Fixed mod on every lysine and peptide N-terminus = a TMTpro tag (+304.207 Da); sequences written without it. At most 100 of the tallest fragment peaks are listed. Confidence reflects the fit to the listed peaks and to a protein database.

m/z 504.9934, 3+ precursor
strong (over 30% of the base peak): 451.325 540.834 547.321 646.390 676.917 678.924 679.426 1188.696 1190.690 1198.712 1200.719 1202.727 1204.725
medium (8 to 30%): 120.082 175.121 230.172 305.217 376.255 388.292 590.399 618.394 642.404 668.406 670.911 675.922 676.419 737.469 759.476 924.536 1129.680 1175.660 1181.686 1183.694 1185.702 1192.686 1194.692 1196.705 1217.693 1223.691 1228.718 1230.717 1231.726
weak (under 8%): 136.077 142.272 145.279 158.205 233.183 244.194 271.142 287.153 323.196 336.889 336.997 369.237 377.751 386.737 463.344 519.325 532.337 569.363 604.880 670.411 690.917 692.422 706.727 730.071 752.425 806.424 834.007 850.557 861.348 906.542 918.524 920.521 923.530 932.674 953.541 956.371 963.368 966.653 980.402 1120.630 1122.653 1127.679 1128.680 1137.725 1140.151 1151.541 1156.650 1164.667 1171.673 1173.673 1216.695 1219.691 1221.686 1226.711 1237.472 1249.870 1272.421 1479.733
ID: AGNVIFRK (almost certain, 99%)
Mods: only the fixed ones; Molecular formula: C57[13C]14H119N15[15N]4O16; Mass error: +9.9 ppm; Protein: Succinyl-CoA:3-ketoacid coenzyme A transferase 1, mitochondrial (Oxct1, Q9D0K2); Residues: 218-225
Fragment matches:
451.325  y1
377.751  y3++
966.653  y5
1137.725  y7
569.363  y7++
376.255  b1
547.321  b3
646.390  b4
759.476  b5
906.542  b6
590.399  y2-NH3
737.469  y3-NH3
369.237  y3-NH3++
850.557  y4-NH3
532.337  y6-NH3++
519.325  a3
618.394  a4
120.082  imm. F
305.217  tag ion

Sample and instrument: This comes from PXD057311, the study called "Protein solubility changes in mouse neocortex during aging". Organism of origin: Mus musculus. Recorded for this sample: run type: fraction series; material: neocortex; fraction: basic pH fraction 30. The proteins had been digested by trypsin. Acquired on Orbitrap Exploris 480 with HCD.